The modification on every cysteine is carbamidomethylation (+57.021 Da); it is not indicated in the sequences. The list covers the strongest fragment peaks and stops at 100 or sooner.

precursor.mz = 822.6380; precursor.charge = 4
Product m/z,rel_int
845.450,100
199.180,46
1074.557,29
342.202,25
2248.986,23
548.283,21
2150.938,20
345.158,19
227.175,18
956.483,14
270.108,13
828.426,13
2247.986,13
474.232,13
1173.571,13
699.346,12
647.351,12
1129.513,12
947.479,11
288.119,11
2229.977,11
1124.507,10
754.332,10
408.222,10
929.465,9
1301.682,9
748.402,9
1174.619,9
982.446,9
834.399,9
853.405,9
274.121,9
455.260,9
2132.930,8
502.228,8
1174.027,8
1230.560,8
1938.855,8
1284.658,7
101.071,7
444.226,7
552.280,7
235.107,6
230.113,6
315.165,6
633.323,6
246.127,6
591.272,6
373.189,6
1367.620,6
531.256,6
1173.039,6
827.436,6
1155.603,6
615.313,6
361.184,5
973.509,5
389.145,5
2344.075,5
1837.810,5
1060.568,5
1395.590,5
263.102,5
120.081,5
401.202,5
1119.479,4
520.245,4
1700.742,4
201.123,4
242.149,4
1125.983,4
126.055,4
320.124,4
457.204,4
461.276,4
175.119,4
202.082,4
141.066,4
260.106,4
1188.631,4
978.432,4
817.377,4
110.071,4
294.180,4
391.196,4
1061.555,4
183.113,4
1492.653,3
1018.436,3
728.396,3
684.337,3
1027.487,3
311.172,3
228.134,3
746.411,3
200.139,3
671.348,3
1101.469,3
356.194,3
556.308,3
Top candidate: ASEIVCLAVPPPDTHGFEHTFEVYTEGER (secure, 99%)
Modifications: only the fixed ones
Molecular formula: C146H215N37O48S
Calculated mass: 3286.5241 Da
Precursor mass error: -0.4 ppm
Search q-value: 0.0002
Matched peaks: {"175.12": "y1", "361.18": "y3", "591.27": "y5", "754.33": "y6", "853.41": "y7", "982.45": "y8", "1129.51": "y9", "1230.56": "y10", "1367.62": "y11", "1700.74": "y14", "1837.81": "y15", "1938.86": "y16", "2150.94": "y18", "2247.99": "y19", "1124.51": "y19++", "288.12": "b3", "401.20": "b4", "1018.44": "y17-H2O++", "2132.93": "y18-H2O", "2229.98": "y19-H2O", "141.07": "b2-H2O", "270.11": "b3-H2O", "294.18": "internal VPP", "342.20": "internal EIV", "345.16": "internal CLA", "373.19": "internal IVC", "444.23": "internal VCLA", "502.23": "internal EIVC", "110.07": "H immonium", "120.08": "F immonium", "2248.99": "y19 13C"}

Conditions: enzyme=trypsin. Acquired on Orbitrap Fusion Lumos.